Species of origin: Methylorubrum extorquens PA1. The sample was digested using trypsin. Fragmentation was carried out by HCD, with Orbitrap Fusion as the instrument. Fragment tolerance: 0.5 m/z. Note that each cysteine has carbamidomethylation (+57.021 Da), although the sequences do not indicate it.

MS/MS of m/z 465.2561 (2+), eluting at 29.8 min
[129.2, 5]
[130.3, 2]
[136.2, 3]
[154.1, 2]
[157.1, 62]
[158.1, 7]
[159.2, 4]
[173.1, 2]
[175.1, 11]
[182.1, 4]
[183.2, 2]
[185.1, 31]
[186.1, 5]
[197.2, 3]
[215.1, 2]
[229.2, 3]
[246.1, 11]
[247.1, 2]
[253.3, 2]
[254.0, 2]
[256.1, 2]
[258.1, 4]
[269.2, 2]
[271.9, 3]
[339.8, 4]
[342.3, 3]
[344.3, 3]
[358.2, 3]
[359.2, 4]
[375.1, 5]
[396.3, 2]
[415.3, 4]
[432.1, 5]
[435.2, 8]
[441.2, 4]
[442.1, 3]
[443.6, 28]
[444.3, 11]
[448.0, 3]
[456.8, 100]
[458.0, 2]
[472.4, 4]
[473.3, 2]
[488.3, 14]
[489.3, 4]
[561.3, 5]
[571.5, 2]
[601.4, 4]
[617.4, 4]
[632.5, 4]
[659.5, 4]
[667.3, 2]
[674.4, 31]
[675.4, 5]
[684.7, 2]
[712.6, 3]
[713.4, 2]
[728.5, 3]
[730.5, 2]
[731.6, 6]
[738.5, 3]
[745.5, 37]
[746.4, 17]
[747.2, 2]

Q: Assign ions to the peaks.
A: 175.1 -> y1, 246.1 -> y2, 375.1 -> y3, 488.3 -> y4, 617.4 -> y5, 674.4 -> y6, 745.5 -> y7, 185.1 -> b2, 256.1 -> b3, 229.2 -> y2-NH3, 358.2 -> y3-NH3, 157.1 -> a2 or y1-H2O, 489.3 -> y4 isotope, 675.4 -> y6 isotope, 746.4 -> y7 isotope

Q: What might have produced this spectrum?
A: ALAGEIEAR
Probability: 99%

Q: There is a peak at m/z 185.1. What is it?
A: m/z 185.1 is labelled b2, which refers to the first 2 residues (AL), charge 1+.

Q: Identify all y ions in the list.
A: y1, y2, y3, y4, y5, y6 and y7.

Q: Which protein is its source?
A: Helicase (KEC54_25305, A0AAX3WGI2), residues 540 to 548 (shared; other genes: 1).

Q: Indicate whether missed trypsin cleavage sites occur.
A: There are none.